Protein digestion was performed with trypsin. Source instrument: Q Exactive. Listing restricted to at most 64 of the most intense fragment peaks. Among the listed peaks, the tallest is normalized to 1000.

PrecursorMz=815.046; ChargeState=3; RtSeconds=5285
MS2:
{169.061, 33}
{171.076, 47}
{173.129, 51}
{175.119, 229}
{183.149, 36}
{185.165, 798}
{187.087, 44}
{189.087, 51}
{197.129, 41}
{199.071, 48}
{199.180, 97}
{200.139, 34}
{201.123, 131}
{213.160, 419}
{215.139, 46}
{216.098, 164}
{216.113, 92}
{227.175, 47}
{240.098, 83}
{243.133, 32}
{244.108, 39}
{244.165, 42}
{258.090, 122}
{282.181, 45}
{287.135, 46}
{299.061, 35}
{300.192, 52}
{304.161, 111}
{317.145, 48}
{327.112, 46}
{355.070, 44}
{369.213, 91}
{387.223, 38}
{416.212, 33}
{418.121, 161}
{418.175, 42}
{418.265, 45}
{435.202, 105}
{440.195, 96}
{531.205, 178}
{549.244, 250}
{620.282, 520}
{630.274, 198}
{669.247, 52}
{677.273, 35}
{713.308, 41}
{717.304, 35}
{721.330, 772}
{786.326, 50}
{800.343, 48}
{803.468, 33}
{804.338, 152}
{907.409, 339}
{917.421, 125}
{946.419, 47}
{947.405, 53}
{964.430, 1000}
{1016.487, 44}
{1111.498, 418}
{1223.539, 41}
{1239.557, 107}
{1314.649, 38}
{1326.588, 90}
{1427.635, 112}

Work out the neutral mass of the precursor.
Mass (neutral) 2442.116 Da, computed as (m/z − 1.00728) × 3.

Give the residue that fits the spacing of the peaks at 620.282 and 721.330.
Here the gap is 101.048, a match for threonine (T) with its residue mass of 101.048.

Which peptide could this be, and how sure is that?
LVSSPC[Carbamidomethyl]C[Carbamidomethyl]IVTSQFGWTANMER (prob. 99%)

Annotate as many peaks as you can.
ion	m/z
y8	964.430
a2	185.165
y6	721.330
y5	620.282
b2	213.160
y9	1111.498
y7	907.409
y4	549.244
y1	175.119
int PC[Carbamidomethyl]C[Carbamidomethyl]IV	630.274
int PC[Carbamidomethyl]C[Carbamidomethyl]I	531.205
int SQ	216.098
int PC[Carbamidomethyl]C[Carbamidomethyl]	418.121
b7	804.338
int VT	201.123
b8	917.421
int PC[Carbamidomethyl]	258.090
y12	1427.635
y2	304.161
y10	1239.557
y3	435.202
int GW-CO	216.113
b4-H2O	369.213
y11	1326.588
y8-NH3	947.405
b3	300.192
int TS	189.087
int VT-CO	173.129
b7-H2O	786.326
int TSQ	317.145
y8-H2O	946.419
int TS-H2O	171.076
y2-NH3	287.135
b3-H2O	282.181
b9	1016.487
y3-NH3	418.175
int GW	244.108
b4	387.223
int VTSQ	416.212

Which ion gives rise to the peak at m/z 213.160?
The ion at m/z 213.160 is b2, corresponding to the first 2 residues (LV), charge 1+.

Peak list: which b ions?
b2, b3, b4, b7, b8 and b9.